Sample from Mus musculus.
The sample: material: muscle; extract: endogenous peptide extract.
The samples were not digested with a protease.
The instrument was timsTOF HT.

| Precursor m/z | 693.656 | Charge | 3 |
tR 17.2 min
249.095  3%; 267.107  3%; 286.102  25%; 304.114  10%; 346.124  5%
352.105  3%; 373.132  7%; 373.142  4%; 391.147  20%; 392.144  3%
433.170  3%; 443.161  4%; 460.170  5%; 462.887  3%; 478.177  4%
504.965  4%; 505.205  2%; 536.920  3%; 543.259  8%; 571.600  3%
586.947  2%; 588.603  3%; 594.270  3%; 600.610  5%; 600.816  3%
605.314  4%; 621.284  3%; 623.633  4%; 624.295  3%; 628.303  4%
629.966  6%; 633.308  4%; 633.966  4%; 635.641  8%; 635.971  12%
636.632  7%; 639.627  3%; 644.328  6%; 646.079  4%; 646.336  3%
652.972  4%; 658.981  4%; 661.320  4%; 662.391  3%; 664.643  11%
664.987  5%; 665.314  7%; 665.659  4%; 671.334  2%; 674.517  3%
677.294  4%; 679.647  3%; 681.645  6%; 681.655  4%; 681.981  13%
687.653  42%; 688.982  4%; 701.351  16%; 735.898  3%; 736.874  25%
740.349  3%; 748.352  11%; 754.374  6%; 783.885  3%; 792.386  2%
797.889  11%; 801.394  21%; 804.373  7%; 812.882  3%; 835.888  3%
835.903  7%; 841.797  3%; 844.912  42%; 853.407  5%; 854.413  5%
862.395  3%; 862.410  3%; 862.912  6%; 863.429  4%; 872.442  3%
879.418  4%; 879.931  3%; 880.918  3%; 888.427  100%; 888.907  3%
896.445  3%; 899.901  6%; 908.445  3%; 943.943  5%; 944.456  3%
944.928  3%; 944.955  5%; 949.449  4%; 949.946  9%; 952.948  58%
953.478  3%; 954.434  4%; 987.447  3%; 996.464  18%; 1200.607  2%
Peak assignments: 600.816 = y10++, 644.328 = y11++ +S, 701.351 = y12++ +N, 736.874 = y13++ +A, 801.394 = y14++ +E, 844.912 = y15++ +S, 888.427 = y16++ +S, 952.948 = y17++ +E, 996.464 = y18++ +S, 664.643 = y18+++, 304.114 = b3+ +SSE, 391.147 = b4+ +S, 478.177 = b5+ +S, 899.901 = b17++, 949.449 = b18++ +V, 792.386 = y14-H2O++, 835.903 = y15-H2O++, 879.418 = y16-H2O++, 943.943 = y17-H2O++, 286.102 = b3-H2O+, 373.132 = b4-H2O+, 460.170 = b5-H2O+, 687.653 = p-H2O+++, 267.107 = int(HE)
Best candidate: SSESSEANSPKSIVHEEVY
Reliability: very strong, 99%
Modifications: none | Chemical formula: C87H135N23O36 | Backbone bonds with an ion: 11 of 18 | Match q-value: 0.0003 | Source protein: Seminal vesicle secretory protein 6 (Svs6, Q64356) | Species: Mus musculus | Observed mass: 2077.946 Da